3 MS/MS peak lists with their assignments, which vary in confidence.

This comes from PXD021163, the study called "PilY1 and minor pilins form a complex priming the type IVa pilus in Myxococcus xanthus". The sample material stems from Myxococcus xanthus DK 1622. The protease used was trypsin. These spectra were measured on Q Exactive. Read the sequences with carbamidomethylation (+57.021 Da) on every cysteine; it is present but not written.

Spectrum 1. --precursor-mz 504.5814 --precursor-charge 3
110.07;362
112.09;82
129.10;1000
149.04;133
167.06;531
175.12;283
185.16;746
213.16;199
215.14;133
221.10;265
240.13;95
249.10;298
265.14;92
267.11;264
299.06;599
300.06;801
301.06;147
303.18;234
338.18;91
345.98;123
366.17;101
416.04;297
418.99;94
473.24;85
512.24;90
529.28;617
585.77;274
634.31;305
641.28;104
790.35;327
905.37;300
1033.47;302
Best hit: IVEHKDCTPEQR [0.99]
Chemical formula: C62H102N20O22S; Precursor mass error: +1.7 ppm; Backbone bonds with an ion: 8 of 11; Stretches of unproven order: I1-V2, C7-T8, P9-E10
Assignments:
175.12  y1 +R
303.18  y2 +Q
529.28  y4 +PE
265.14  y4²⁺
790.35  y6 +CT
905.37  y7 +D
1033.47  y8 +K
585.77  y9²⁺ +H
213.16  b2 +IV
240.13  b4²⁺ +EH
512.24  y4-NH3
641.28  y10-H2O²⁺
185.16  a2
249.10  internal EH-H2O
267.11  internal EH
366.17  internal VEH
110.07  imm(H)
112.09  imm(R-NH3)

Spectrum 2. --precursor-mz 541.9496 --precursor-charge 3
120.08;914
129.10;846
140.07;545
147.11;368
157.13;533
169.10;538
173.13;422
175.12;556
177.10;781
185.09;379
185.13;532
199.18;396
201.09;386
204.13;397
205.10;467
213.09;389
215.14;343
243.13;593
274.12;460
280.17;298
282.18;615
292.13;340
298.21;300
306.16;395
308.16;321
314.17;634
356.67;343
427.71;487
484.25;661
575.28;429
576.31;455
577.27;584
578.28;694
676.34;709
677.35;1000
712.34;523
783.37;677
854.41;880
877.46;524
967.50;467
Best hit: ETLEALLAAHDQAGGK [0.99]
Chemical formula: C69H114N20O25; Precursor mass error: +0.4 ppm; Backbone bonds with an ion: 8 of 15; Stretches of unproven order: E1-E4, A5-L6, D11-G14
Assignments:
147.11  y1 +K
204.13  y2 +G
575.28  y6
712.34  y7 +H
356.67  y7²⁺
783.37  y8 +A
854.41  y9 +A
427.71  y9²⁺
967.50  y10 +L
484.25  y10²⁺
576.31  y12²⁺ +AL
129.10  y1-H2O
213.09  b2-H2O
298.21  internal ALL
314.17  internal LEA

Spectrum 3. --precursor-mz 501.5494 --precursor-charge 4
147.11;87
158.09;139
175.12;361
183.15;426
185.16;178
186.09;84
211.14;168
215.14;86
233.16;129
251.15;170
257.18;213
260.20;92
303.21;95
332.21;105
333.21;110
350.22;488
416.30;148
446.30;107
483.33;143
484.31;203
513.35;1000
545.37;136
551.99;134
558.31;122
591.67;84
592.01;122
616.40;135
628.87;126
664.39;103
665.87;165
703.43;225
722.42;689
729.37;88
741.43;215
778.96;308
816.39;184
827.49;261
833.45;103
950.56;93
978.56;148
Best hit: VLHPILGRPLCAYPLKR [0.50]; alternatively VLHPILGRPICAYPLKR [0.50]
I/L variants: identical fragment masses.
Assignments (best match):
175.12  y1 +R
303.21  y2 +K
416.30  y3 +L
513.35  y4 +P
257.18  y4²⁺
665.87  y11²⁺
722.42  y12²⁺ +L
778.96  y13²⁺ +I
827.49  y14²⁺ +P
551.99  y14³⁺
350.22  b3 +VLH
628.87  b11²⁺
664.39  b12²⁺ +A
158.09  y1-NH3
332.21  b3-H2O
185.16  a2
183.15  internal PI-CO
211.14  internal PI
251.15  internal LH